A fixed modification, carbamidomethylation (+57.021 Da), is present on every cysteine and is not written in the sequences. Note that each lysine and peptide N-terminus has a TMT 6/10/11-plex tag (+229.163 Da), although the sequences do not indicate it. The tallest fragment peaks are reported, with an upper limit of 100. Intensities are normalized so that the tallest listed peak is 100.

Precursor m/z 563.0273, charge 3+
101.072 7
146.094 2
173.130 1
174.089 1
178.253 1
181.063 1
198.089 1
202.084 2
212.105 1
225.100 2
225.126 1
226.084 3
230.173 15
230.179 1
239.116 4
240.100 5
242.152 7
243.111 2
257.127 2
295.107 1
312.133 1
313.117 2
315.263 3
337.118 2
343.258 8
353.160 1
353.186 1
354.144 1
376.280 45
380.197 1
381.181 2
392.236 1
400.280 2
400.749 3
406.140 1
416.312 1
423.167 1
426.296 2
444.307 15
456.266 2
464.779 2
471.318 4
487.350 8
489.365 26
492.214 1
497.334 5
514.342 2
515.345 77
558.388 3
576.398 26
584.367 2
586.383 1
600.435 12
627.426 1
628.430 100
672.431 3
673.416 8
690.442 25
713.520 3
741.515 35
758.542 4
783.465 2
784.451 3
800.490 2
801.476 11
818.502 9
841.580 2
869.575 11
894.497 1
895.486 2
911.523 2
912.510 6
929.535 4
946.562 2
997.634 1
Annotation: imm. Q = 101.072, internal NS-CO = 174.089, internal NS = 202.084, whole tag = 230.173, internal LQ = 242.152, internal QN = 243.111, internal QQ = 257.127, a1 = 315.263, b1 = 343.258, y1 = 376.280, y5-H2O²⁺ = 400.749, a2 = 416.312, b2-H2O = 426.296, b2 = 444.307, y6-H2O²⁺ = 464.779, a3 = 487.350, y2 = 489.365, b3-H2O = 497.334, b3 = 515.345, y3-H2O = 558.388, y3 = 576.398, a4 = 600.435, b4 = 628.430, y4-H2O = 672.431, y4-NH3 = 673.416, y4 = 690.442, a5 = 713.520, b5 = 741.515, y5-H2O = 800.490, y5-NH3 = 801.476, y5 = 818.502, a6 = 841.580, b6 = 869.575, y6-NH3 = 929.535, y6 = 946.562, b7 = 997.634
Proposed peptides:
* LTAILQQNSLK	0.99
Modifications: only the fixed ones
Formula: C70[13C]8H137N17[15N]2O21
Monoisotopic mass: 1686.0446 Da
Precursor mass error: +9.2 ppm
Share of listed intensity explained: 87%
Cleavages seen: 10 of 10
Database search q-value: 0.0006
Source protein: 4Fe-4S ferredoxin iron-sulfur binding domain protein (Dhaf_0675, B8FVV4)
Location: 189-199
Taxon: Desulfitobacterium hafniense
Measured neutral mass: 1686.060 Da

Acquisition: The origin of the sample is Desulfitobacterium hafniense DCB-2. Experimental condition: strain: DCB-2; material: cells; extract: OFF-Gel peptide fraction; fraction: 12. Protease used: trypsin. How were the spectra acquired? On Orbitrap Fusion Lumos, using HCD.